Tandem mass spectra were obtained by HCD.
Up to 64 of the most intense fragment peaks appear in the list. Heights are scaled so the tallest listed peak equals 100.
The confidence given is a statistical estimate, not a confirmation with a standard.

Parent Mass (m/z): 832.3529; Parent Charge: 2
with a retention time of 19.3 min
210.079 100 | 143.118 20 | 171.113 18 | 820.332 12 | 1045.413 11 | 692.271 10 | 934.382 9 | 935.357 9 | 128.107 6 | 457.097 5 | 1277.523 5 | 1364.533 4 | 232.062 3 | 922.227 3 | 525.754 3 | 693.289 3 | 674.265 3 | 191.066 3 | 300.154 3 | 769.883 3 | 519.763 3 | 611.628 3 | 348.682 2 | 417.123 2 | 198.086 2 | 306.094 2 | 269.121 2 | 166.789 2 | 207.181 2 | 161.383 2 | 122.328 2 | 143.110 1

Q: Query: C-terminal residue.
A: Aspartate (D).

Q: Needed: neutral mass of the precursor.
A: Neutral mass = 2 × (m/z − 1.00728) = 1662.691 Da.

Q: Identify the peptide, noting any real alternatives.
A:
#1 AVESSQQNGAKEEDGD (0.99)

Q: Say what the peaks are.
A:
* 143.118 = a2
* 171.113 = b2
* 191.066 = y2
* 300.154 = b3
* 306.094 = y3
* 417.123 = y4-H2O
* 674.265 = y6-H2O
* 692.271 = y6
* 820.332 = y8
* 934.382 = y9
* 1045.413 = y10-NH3
* 1277.523 = y12
* 1364.533 = y13

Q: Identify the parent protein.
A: CapZ-interacting protein (RCSD1, Q6JBY9), residues 189 to 204.

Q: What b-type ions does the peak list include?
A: b2 and b3.

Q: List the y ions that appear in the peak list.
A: y2, y3, y6, y8, y9, y12 and y13.